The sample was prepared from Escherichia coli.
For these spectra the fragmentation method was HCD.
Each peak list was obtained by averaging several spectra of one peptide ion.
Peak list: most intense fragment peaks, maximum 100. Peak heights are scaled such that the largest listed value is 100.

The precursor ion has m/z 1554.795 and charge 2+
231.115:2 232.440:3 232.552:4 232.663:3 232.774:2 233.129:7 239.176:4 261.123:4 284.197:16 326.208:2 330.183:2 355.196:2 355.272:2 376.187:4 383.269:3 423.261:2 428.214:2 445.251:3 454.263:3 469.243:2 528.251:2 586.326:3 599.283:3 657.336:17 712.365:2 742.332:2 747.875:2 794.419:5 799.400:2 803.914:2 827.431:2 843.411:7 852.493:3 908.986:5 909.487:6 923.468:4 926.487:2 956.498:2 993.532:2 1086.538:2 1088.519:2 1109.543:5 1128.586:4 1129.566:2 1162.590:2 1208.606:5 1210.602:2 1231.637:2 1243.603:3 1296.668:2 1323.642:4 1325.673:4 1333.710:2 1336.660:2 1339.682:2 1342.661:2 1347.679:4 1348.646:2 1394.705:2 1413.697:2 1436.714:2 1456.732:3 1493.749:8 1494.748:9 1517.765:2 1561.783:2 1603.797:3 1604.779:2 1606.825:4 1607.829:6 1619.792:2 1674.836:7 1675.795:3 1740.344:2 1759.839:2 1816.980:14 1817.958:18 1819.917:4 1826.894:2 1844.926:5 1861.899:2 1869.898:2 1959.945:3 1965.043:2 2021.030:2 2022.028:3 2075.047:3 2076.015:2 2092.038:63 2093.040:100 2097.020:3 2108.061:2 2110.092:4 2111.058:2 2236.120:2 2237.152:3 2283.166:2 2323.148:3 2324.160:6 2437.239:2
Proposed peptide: VMVEPVGGGPLLDGIAFNVDTALWPDNGVR
Probability correct: 99%
Modified residues: none
Monoisotopic mass: 3107.5750 Da
Protein: Single-stranded-DNA-specific exonuclease RecJ (recJ, P21893)
Position in protein: 519-548
Peaks accounted for: b2+ = 231.115, b3+ = 330.183, y4-NH3+ = 428.214, y4+ = 445.251, y6+ = 657.336, b7+ = 712.365, y7+ = 843.411, b10+ = 923.468, y8+ = 956.498, y10+ = 1128.586, y11+ = 1243.603, y26++ = 1325.673, y12+ = 1342.661, y13+ = 1456.732, y14+ = 1603.797, y14+ isotope = 1604.779, y15+ = 1674.836, y17-H2O+ = 1826.894, y17+ = 1844.926, y18+ = 1959.945, y21+ = 2283.166, y22-NH3+ = 2323.148, y22-NH3+ isotope = 2324.160, y24-NH3+ = 2437.239